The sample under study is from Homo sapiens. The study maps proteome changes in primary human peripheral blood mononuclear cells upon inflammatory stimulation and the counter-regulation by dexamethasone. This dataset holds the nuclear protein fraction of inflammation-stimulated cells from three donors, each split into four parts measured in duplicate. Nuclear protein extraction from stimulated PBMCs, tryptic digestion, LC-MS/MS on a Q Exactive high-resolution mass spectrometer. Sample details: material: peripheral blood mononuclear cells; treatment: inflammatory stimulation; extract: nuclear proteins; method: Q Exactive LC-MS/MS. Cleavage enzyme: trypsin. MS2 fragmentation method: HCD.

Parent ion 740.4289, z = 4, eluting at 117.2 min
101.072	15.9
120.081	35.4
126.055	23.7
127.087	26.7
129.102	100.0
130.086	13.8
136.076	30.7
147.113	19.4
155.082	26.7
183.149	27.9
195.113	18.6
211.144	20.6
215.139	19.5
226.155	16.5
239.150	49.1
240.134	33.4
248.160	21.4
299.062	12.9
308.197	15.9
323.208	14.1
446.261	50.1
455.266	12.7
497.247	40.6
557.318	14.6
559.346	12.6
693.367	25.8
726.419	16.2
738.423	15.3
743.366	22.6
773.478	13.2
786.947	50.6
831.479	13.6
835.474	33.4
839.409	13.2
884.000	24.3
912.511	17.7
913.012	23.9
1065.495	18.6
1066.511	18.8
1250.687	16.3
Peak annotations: a1 at 101.072; b2-18^2 at 120.081; y1-18 at 129.102; y1-17 at 130.086; y1 at 147.113; b2-18 at 239.150; b2-17 at 240.134; y2 at 248.160; internal PLP at 308.197; internal PPK at 323.208; internal PPLF at 455.266; y15^3 at 557.318; b10-18^2 at 559.346; y13^2 at 738.423; y14^2 at 786.947; y23^3 at 831.479; y15^2 at 835.474; y16^2 at 884.000; y17^2 at 912.511; y17^2 isotope at 913.012; y11 at 1250.687
Best candidate: QKPLPPLFTLGPPPPKPNRPPNVDLTK 0.90
Molecular formula: C139H224N36O35; Calculated monoisotopic mass: 2957.6855 Da; Protein match: FYN-binding protein 1 (FYB1, O15117); Neutral mass: 2957.686 Da; Stretches of unproven order: Q1-L4, P5-L10, P15-K16, P17-L25